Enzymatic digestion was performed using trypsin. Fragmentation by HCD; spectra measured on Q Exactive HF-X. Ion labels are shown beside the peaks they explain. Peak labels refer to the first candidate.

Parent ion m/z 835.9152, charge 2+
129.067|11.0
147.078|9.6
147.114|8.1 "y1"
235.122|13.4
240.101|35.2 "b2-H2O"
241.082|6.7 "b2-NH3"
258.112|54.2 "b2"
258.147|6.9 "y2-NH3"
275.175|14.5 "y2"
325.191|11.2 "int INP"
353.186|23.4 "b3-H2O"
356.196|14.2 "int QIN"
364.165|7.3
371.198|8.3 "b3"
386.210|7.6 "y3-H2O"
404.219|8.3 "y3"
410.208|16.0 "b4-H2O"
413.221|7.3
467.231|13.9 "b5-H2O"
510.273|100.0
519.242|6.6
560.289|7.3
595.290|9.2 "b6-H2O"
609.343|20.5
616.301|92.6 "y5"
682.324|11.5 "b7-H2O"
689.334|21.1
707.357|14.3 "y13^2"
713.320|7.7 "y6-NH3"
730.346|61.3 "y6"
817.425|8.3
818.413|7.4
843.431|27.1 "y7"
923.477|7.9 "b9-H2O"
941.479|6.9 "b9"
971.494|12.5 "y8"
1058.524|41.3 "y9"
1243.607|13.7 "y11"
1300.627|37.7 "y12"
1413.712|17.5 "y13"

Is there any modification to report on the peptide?
Negative.

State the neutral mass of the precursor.
1669.816 Da, calculated as (m/z − 1.00728) × 2.

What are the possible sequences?
EQLGGQSQINPDEQK
ID confidence: 0.99

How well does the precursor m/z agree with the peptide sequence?
Compared with the calculated m/z (835.9026), the error amounts to +15.0 ppm.

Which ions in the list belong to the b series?
b2, b3 and b9.

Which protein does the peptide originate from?
YueI family protein (KII88_08665, A0AB35G1M2, Leuconostoc gelidum), residues 10 to 24 (shared; other genes: 2).